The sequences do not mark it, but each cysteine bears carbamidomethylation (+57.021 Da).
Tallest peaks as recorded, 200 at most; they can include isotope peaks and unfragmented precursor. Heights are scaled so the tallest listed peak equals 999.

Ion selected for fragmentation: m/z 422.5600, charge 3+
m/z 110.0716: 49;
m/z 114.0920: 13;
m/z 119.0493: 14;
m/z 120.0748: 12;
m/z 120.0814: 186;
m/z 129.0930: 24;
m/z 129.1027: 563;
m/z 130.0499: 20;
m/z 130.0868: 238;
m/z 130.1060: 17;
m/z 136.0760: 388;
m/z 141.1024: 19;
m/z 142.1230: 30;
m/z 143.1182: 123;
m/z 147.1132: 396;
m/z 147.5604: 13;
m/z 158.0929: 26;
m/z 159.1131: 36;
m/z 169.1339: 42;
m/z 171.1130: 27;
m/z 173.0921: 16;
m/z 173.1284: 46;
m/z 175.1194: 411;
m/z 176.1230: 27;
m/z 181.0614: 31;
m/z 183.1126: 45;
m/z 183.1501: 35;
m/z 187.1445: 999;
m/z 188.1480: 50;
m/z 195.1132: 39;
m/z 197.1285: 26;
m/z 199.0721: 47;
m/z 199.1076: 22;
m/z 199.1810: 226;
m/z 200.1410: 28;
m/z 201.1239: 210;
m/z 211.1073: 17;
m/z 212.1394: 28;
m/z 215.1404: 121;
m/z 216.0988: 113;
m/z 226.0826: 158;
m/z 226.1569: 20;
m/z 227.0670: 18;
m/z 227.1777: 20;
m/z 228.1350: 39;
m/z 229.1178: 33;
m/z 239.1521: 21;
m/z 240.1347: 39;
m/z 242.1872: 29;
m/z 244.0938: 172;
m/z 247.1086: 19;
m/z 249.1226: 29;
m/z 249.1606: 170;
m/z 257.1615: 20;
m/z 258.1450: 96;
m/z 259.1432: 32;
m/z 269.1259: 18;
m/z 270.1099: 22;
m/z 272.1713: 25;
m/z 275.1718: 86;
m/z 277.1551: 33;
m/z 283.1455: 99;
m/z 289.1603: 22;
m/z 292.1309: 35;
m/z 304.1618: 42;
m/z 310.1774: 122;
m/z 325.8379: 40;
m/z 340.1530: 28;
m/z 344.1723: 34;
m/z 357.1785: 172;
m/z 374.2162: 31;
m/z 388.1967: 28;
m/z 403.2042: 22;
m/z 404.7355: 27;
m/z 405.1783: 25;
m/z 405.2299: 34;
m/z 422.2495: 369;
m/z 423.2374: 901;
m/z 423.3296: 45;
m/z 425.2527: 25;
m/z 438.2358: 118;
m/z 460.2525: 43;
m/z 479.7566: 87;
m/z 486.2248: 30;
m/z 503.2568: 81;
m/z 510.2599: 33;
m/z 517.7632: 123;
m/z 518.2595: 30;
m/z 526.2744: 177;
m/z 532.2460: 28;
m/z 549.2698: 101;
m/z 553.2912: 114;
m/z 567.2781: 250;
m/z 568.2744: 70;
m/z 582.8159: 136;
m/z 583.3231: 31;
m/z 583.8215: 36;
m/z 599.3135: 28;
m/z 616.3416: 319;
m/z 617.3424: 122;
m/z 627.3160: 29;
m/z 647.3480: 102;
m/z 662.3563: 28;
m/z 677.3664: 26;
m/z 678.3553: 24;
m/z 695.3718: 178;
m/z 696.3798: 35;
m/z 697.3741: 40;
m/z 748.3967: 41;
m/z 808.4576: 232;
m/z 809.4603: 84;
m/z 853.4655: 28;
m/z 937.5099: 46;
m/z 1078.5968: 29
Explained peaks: 129.1027 = y1-H2O, 130.0868 = y1-NH3, 130.1060 = y1-H2O+i, 136.0760 = imm. Y, 147.1132 = y1, 187.1445 = a2, 188.1480 = a2+i, 197.1285 = b2-H2O, 200.1410 = LN-CO internal, 211.1073 = y3-NH3(2+), 215.1404 = b2, 216.0988 = NE-CO internal, 226.0826 = NE-H2O internal, 228.1350 = LN internal, 242.1872 = LK internal, 244.0938 = NE internal, 257.1615 = y2-H2O, 258.1450 = y2-NH3, 275.1718 = y2, 292.1309 = YQ internal, 357.1785 = LNE internal, 404.7355 = y6(2+), 438.2358 = y3, 460.2525 = y7-H2O(2+), 517.7632 = y8-NH3(2+), 526.2744 = y8(2+), 549.2698 = y4-H2O, 553.2912 = b5-H2O, 567.2781 = y4, 582.8159 = y9(2+), 583.3231 = y9(2+)+i, 583.8215 = y9(2+)+2i, 677.3664 = y5-H2O, 678.3553 = y5-NH3, 695.3718 = y5, 696.3798 = y5+i, 808.4576 = y6, 809.4603 = y6+i, 937.5099 = y7
Rank 1: TLNELKEYQK (confidence 90%)
Mods: none | Molecular formula: C56H92N14O19 | Precursor error: -6.4 ppm | Share of listed intensity explained: 51% | Neutral mass: 1264.658 Da

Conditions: The origin of the sample is Homo sapiens. Cleavage enzyme: trypsin. Fragmentation: HCD.